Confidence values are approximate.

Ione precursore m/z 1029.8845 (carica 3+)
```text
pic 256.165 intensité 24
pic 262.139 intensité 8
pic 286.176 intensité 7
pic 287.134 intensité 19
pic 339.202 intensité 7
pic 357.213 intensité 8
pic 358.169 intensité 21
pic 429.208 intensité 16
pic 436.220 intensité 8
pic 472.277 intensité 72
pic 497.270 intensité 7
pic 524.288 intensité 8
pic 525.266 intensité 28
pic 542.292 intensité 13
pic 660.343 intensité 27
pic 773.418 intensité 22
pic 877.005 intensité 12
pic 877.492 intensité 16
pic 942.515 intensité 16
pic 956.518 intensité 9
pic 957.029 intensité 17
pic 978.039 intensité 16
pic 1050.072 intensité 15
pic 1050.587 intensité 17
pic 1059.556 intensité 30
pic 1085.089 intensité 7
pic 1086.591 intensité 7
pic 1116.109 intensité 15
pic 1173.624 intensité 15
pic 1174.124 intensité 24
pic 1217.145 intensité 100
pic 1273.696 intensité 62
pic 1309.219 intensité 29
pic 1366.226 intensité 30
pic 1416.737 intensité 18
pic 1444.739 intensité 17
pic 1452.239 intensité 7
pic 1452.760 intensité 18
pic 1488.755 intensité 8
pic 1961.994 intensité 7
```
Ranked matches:
1) IAATNAISDIYAMGGRPIMALAILGMPIDK, confident, 99%
Modifications: none
Monoisotopic mass: 3086.6331 Da
Share of listed intensity explained: 78%
Bond coverage: 16 of 29
Protein match: Selenide, water dikinase (selD, A1B5L3)
Location: 82-111
Order not fixed by the main ion series: I1-A2, G14-I23, G25-M26, P27-I28, D29-K30
What each peak is:
```text
pic 256.165 intensité 24 = b(3)
pic 262.139 intensité 8 = y(2)
pic 286.176 intensité 7 = unassigned
pic 287.134 intensité 19 = int(ATN)
pic 339.202 intensité 7 = b(4)-H2O
pic 357.213 intensité 8 = b(4)
pic 358.169 intensité 21 = int(AATN)
pic 429.208 intensité 16 = unassigned
pic 436.220 intensité 8 = unassigned
pic 472.277 intensité 72 = y(4)
pic 497.270 intensité 7 = unassigned
pic 524.288 intensité 8 = b(6)-H2O
pic 525.266 intensité 28 = b(6)-NH3
pic 542.292 intensité 13 = b(6)
pic 660.343 intensité 27 = y(6)
pic 773.418 intensité 22 = y(7)
pic 877.005 intensité 12 = y(17)++
pic 877.492 intensité 16 = unassigned
pic 942.515 intensité 16 = y(18)++
pic 956.518 intensité 9 = unassigned
pic 957.029 intensité 17 = unassigned
pic 978.039 intensité 16 = y(19)++
pic 1050.072 intensité 15 = unassigned
pic 1050.587 intensité 17 = unassigned
pic 1059.556 intensité 30 = y(20)++
pic 1085.089 intensité 7 = unassigned
pic 1086.591 intensité 7 = unassigned
pic 1116.109 intensité 15 = y(21)++
pic 1173.624 intensité 15 = y(22)++
pic 1174.124 intensité 24 = y(22)++ iso1
pic 1217.145 intensité 100 = y(23)++
pic 1273.696 intensité 62 = y(24)++
pic 1309.219 intensité 29 = y(25)++
pic 1366.226 intensité 30 = y(26)++
pic 1416.737 intensité 18 = y(27)++
pic 1444.739 intensité 17 = unassigned
pic 1452.239 intensité 7 = y(28)++
pic 1452.760 intensité 18 = unassigned
pic 1488.755 intensité 8 = unassigned
pic 1961.994 intensité 7 = unassigned
```

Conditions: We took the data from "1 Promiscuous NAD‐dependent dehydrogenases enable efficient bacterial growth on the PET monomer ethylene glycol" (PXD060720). Species sampled: Paracoccus denitrificans SD1. Experimental condition: material: cells. Enzyme: trypsin. Note that the data were acquired on Orbitrap Exploris 480 with HCD fragmentation.